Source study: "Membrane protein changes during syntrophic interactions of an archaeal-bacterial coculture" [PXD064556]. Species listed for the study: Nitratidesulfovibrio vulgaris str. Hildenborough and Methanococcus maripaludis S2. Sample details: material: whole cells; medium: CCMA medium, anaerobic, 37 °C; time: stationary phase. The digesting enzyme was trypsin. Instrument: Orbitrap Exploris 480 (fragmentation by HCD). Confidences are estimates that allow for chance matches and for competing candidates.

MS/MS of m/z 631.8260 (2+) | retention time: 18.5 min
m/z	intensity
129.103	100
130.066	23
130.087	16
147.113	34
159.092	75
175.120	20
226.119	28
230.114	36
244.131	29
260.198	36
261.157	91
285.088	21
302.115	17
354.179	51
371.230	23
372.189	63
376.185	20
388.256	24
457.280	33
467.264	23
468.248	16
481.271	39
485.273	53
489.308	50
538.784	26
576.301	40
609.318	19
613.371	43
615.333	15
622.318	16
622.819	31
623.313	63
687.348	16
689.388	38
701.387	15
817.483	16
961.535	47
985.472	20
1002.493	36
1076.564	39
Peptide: WDGSKLSIDNK, probability 99%
Modifications: none; Share of listed intensity explained: 57%; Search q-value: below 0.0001; Source protein: Sulfite reductase, dissimilatory-type subunit alpha (dsvA, P45574); Species: Nitratidesulfovibrio vulgaris; Neutral mass: 1261.637 Da; Order taken from the database: G3-S4, S7-I8
Fragment assignments: 129.103 y1-18, 261.157 y2, 159.092 imm(W), 623.313 prec-17^2, 961.535 y9, 576.301 y5, 481.271 y9^2, 1076.564 y10, 689.388 y6, 1002.493 b9, 147.113 y1, 622.819 prec-18^2, 244.131 y2-17, 538.784 y10^2, 985.472 b9-17, 376.185 y3, 302.115 b2, 130.087 y1-17, 687.348 b6, 817.483 y7